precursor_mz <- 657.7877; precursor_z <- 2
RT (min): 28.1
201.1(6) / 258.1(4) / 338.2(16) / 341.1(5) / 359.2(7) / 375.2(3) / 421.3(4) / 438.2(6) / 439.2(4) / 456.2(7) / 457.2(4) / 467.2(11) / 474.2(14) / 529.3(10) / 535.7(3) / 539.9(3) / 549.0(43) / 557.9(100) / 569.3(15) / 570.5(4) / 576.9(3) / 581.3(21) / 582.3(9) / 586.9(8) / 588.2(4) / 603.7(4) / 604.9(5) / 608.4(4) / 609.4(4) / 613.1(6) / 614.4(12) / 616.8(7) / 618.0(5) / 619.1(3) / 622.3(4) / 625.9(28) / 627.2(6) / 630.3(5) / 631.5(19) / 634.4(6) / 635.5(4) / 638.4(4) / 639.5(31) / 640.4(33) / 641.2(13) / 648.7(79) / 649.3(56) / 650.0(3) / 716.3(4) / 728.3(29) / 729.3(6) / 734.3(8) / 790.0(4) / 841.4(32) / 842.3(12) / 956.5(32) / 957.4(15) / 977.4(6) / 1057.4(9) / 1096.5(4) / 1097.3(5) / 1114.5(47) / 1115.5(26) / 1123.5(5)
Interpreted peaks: y2 = 338.2, y3 = 467.2, y4 = 581.3, y5 = 728.3, y6 = 841.4, y6 2+ = 421.3, y7 = 956.5, y8 = 1057.4, y8 2+ = 529.3, y9 = 1114.5, y9 2+ = 557.9, y10 2+ = 614.4, b2 = 201.1, b3 = 258.1, b4 = 359.2, b5 = 474.2, b7 = 734.3, b9 = 977.4, y9-H2O = 1096.5, y9-H2O 2+ = 549.0, b4-H2O = 341.1, b5-H2O = 456.2, b6-H2O = 569.3, b7-H2O = 716.3, b10-NH3 = 1123.5, prec-H2O 2+ = 648.7, b6-H2O 13C = 570.5, y4 13C = 582.3, y5 13C = 729.3, y6 13C = 842.3, y7 13C = 957.4, y9 13C = 1115.5
Candidate: SLGTDLM(ox)NEM(diox)R
Estimated confidence: strong, 85%
Also possible: n/a
Modified residues: oxidation on M7 and dioxidation on M10; Formula: C50H87N15O22S2; Calculated monoisotopic mass: 1313.5592 Da; Precursor error: +1.3 ppm; Backbone bonds with an ion: 9 of 10; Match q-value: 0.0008; Protein: Integrin beta-1 (ITGB1, P05556); Location: 164-174; Observed mass: 1313.561 Da; Order not fixed by the main ion series: M10-R11

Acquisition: Protease: trypsin. MS2 spectra: CID, acquired on Orbitrap Fusion Lumos. Fragments were measured at unit resolution, so match them within 0.5 m/z.